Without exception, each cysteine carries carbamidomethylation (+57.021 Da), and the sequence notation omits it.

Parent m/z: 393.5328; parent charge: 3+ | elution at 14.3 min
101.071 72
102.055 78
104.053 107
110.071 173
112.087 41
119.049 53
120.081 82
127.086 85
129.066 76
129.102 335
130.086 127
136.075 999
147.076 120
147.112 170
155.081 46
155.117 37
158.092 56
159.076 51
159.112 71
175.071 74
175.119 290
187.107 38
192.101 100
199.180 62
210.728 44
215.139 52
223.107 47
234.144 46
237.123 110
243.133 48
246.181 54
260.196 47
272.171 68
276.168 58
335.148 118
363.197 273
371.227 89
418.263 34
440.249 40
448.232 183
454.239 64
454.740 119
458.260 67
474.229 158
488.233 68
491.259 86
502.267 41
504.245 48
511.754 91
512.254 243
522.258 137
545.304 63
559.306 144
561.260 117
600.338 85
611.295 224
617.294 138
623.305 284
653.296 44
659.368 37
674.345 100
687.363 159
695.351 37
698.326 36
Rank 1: KLEMDAQSTR
Chance of being right: 99%
Modifications: none
Molecular formula: C47H83N15O18S
Calculated monoisotopic mass: 1177.5761 Da
Precursor error: +0.4 ppm
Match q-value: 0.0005
Protein match: Dynein heavy chain, cytoplasmic (LOC116299720, A0A6P8I8B9)
Peak identities:
y1	175.119
y3	363.197
y4-NH3	474.229
b5	617.294
y4-H2O++	237.123
immonium M	104.053
b3	371.227
y4	491.259
immonium E	102.055
immonium Q	101.071
y2	276.168
y1-NH3	158.092
b4	502.267
immonium R-NH3	112.087

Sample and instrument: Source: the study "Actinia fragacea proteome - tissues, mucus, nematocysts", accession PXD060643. Material from Actinia fragacea was analysed. The sample: material: nematocysts; extract: SDT buffer protein extract, trypsin digest. Digestion was done with trypsin. The measurements were made on Q Exactive HF.